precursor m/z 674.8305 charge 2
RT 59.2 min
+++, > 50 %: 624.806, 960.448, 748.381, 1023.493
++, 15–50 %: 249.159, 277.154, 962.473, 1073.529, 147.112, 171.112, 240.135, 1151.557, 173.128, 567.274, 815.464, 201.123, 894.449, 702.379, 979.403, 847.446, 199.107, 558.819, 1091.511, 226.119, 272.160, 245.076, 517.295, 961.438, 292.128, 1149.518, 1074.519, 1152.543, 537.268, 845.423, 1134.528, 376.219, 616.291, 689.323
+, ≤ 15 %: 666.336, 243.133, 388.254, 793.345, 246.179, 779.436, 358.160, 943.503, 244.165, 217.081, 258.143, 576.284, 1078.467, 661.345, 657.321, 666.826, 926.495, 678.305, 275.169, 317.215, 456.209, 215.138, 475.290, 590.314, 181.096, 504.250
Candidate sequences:
* GSLEDVSADVTQK (confident)
Elemental formula: C55H93N15O24; Calculated mass: 1347.6518 Da; Mass error: -4.0 ppm; Share of listed intensity explained: 21%; Cleavages seen: 10 of 12; From protein: Zinc finger CCCH type, antiviral 1 (Zc3hav1, G3HH79); Location: 280-292; Order not fixed by the main ion series: G1-L3
Labelled peaks: 147.112 -> y1+, 240.135 -> b3-H2O+, 258.143 -> b3+, 275.169 -> y2+, 358.160 -> int(LED), 376.219 -> y3+, 475.290 -> y4+, 590.314 -> y5+, 661.345 -> y6+, 748.381 -> y7+, 847.446 -> y8+, 962.473 -> y9+, 1091.511 -> y10+

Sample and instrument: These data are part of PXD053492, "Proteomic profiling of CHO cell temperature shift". The sample comes from Cricetulus griseus. Experimental condition: strain: CHO-K1 (monoclonal antibody producing); material: cells; medium: SFM-II; treatment: 37 °C (no shift). Digestion was done with trypsin. Setup: Orbitrap Eclipse, HCD.